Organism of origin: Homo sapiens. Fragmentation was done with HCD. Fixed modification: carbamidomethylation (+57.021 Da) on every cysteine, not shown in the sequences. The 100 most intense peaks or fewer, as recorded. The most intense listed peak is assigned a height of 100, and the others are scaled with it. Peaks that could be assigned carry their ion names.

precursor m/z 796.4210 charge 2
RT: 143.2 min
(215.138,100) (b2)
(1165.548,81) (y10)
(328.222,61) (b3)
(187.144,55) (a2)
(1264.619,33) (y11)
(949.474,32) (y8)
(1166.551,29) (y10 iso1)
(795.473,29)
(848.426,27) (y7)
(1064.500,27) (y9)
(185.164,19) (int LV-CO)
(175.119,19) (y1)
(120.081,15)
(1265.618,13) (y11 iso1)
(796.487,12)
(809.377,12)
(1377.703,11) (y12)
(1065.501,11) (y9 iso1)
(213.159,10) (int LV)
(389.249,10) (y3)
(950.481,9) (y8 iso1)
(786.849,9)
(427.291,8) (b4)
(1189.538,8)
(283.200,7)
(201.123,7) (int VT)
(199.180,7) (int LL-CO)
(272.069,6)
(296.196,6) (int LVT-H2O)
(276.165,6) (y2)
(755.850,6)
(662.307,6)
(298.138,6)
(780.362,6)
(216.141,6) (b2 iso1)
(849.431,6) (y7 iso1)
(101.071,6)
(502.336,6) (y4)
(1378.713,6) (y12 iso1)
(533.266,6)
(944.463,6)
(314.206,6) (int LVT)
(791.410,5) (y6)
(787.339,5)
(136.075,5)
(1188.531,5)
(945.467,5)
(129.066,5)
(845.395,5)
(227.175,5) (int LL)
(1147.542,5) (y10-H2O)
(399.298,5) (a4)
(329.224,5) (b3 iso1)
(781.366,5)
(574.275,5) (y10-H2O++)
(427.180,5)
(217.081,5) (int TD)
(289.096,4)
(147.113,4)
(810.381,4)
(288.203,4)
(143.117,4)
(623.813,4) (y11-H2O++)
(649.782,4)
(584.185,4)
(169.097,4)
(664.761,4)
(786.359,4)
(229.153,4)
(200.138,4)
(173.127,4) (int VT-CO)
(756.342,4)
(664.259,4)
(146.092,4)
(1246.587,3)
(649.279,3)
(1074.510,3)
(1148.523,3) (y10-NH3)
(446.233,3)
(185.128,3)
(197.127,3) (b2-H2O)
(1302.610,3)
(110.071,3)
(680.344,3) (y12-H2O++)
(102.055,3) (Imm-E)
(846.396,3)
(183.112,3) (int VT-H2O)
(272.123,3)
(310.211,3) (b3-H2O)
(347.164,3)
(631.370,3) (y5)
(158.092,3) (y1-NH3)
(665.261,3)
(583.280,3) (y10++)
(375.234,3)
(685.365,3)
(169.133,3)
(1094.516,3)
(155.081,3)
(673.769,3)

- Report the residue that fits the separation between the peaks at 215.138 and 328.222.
  Delta = 113.084; match: leucine or isoleucine (L/I) (residue mass 113.084).

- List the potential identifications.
  TLLVTDTGCEILTR
P(correct): 99%

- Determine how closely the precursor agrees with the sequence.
  By calculation the m/z is 796.4216, which means an error of -0.8 ppm.